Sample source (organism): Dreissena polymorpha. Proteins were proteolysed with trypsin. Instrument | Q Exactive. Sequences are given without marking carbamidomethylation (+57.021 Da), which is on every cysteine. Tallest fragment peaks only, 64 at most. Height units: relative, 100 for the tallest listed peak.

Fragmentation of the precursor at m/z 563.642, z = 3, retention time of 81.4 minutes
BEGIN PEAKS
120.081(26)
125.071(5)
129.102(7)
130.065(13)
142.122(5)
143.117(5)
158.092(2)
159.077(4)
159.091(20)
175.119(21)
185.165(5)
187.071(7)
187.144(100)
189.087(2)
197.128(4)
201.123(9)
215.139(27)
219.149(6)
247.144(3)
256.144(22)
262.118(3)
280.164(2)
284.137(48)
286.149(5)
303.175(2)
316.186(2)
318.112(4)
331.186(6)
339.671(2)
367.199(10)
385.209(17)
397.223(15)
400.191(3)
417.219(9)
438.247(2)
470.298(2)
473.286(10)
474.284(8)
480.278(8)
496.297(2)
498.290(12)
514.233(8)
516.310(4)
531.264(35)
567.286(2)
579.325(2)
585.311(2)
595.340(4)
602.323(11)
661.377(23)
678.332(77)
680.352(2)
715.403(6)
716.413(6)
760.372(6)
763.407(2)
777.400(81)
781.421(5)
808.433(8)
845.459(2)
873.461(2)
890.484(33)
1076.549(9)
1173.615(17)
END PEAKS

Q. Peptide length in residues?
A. It has 14 residues.

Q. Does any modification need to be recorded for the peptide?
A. None.

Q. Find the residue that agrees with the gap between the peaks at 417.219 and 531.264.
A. It works out to 114.045, which fits asparagine (N) (residue mass 114.043).

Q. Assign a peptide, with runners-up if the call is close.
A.
1. TITSIPWIVFNNQR 99%

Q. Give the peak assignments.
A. 120.081: imm(F) | 158.092: y1-NH3 | 159.091: imm(W) | 175.119: y1 | 187.144: a2 | 189.087: int(TS) | 197.128: b2-H2O | 201.123: int(SI) | 215.139: b2 | 219.149: int(VF-CO) | 247.144: int(VF) | 256.144: int(PW-CO) | 262.118: int(FN) | 284.137: int(PW) | 286.149: y2-NH3 | 303.175: y2 | 316.186: b3 | 339.671: y5++ | 385.209: b4-H2O | 397.223: int(IPW) | 400.191: y3-NH3 | 417.219: y3 | 498.290: b5-H2O | 514.233: y4-NH3 | 531.264: y4 | 595.340: b6-H2O | 678.332: y5 | 760.372: y6-NH3 | 777.400: y6 | 781.421: b7-H2O | 873.461: y7-NH3 | 890.484: y7 | 1173.615: y9

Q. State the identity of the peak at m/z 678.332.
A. Assignment for m/z 678.332: y5, i.e. the last 5 residues (FNNQR), charge 1+.

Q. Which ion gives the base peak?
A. m/z 187.144 is due to a2, that is, the first 2 residues (TI), charge 1+, minus CO.

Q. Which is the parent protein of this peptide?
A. Uncharacterized protein (DPMN_037633, A0A9D4MFQ2), residues 78 to 91.

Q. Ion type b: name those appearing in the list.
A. b2 and b3.